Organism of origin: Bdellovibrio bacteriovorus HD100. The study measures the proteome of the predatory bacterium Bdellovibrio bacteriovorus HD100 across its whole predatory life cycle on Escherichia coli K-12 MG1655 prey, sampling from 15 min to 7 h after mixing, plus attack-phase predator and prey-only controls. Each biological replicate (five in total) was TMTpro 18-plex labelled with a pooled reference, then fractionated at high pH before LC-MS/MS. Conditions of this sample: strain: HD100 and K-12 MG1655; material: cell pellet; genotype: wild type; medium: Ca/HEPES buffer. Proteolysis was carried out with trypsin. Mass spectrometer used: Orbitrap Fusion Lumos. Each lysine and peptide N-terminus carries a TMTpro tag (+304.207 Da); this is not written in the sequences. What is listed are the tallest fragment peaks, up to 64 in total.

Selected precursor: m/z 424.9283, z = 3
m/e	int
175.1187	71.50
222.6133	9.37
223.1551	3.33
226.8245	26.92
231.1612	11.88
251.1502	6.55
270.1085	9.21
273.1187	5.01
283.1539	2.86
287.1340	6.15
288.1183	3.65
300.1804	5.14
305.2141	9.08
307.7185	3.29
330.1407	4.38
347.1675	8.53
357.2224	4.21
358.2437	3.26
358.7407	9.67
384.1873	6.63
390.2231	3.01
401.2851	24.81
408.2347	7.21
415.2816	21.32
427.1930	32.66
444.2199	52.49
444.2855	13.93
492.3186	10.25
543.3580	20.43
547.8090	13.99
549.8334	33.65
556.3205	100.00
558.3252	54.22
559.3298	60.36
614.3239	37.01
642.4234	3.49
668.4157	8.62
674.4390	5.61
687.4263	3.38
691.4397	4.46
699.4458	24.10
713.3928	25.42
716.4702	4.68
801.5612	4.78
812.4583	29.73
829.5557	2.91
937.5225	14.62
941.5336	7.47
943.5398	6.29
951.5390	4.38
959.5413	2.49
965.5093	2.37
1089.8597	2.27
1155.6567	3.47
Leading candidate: RVVGLPGDR
Reliability: almost certain
Mods: only the fixed ones | Elemental formula: C49[13C]7H98N16[15N]2O15 | Share of listed intensity explained: 52% | Backbone bonds with an ion: 8 of 8 | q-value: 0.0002 | Residues the ladder does not order: none
Annotation:
m/z 175.12: y1
m/z 347.17: y3
m/z 444.22: y4
m/z 222.61: y4++
m/z 614.32: y6
m/z 713.39: y7
m/z 812.46: y8
m/z 231.16: b1++
m/z 716.47: b4
m/z 358.74: b4++
m/z 829.56: b5
m/z 415.28: b5++
m/z 492.32: b7++
m/z 549.83: b8++
m/z 273.12: y2-NH3
m/z 330.14: y3-NH3
m/z 427.19: y4-NH3
m/z 543.36: b2-NH3
m/z 642.42: b3-NH3
m/z 699.45: b4-NH3
m/z 801.56: a5
m/z 270.11: internal PGD
m/z 305.21: tag ion